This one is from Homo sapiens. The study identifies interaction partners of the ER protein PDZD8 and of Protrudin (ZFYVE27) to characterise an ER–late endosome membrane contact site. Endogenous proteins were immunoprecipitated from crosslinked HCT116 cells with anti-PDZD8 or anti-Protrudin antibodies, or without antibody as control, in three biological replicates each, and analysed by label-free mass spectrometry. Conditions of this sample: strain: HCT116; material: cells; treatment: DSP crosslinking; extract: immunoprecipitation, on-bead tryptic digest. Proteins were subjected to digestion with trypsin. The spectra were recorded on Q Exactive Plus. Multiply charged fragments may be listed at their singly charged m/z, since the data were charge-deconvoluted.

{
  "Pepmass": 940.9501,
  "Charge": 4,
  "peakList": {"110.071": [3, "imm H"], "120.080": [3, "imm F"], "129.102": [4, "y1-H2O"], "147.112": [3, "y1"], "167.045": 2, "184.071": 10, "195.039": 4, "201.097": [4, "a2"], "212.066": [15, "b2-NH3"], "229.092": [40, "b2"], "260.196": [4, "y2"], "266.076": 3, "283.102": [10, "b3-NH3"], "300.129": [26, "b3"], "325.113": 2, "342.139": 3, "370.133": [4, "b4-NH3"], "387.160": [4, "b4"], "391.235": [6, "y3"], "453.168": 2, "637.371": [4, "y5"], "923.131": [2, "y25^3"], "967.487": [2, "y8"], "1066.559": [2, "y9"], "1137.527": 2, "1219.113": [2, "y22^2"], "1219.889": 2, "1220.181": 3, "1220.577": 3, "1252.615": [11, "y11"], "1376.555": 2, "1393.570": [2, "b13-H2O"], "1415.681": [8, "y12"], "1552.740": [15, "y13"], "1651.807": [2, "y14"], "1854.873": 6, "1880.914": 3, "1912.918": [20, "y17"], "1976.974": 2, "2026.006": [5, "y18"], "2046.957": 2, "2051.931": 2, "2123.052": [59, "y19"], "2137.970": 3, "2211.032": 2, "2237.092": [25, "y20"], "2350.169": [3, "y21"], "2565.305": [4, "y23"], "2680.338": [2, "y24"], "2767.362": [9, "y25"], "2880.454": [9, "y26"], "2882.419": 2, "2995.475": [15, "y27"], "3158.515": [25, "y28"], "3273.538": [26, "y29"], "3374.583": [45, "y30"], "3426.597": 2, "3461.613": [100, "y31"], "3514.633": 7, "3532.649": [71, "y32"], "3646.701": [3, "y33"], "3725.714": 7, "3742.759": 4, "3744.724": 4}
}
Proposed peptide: NNASTDYDLSDKSINPLGGFVHYGEVTNDFVMLK
Est. probability: 99%
Modifications: none
Theoretical neutral mass: 3759.7727 Da
Matched intensity: 88%
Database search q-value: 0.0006
Taxon: Homo sapiens
Precursor neutral mass: 3759.771 Da
Order taken from the database: G18-F20, G24-E25, T27-D29, F30-V31